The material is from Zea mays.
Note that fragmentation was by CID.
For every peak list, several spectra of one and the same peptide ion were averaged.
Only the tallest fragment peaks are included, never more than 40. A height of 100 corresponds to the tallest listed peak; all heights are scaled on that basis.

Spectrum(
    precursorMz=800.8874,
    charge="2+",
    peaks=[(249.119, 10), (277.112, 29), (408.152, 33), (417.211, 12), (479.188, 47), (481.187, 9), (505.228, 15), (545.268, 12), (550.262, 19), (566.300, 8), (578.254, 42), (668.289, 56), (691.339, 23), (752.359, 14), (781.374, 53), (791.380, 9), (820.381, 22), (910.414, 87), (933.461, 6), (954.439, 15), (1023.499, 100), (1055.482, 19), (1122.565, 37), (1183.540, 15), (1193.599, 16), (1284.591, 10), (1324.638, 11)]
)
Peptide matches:
- FEMAVIEIYDQSR (0.99)
Theoretical neutral mass: 1599.7603 Da
Matched intensity: 83%
Fragment matches: 505.228: y4 | 668.289: y5 +Y | 781.374: y6 +I | 910.414: y7 +E | 1023.499: y8 +I | 1122.565: y9 +V | 1193.599: y10 +A | 1324.638: y11 +M | 277.112: b2 +FE | 408.152: b3 +M | 479.188: b4 +A | 578.254: b5 +V | 691.339: b6 +I | 820.381: b7 +E | 933.461: b8 +I | 249.119: a2 | 550.262: a5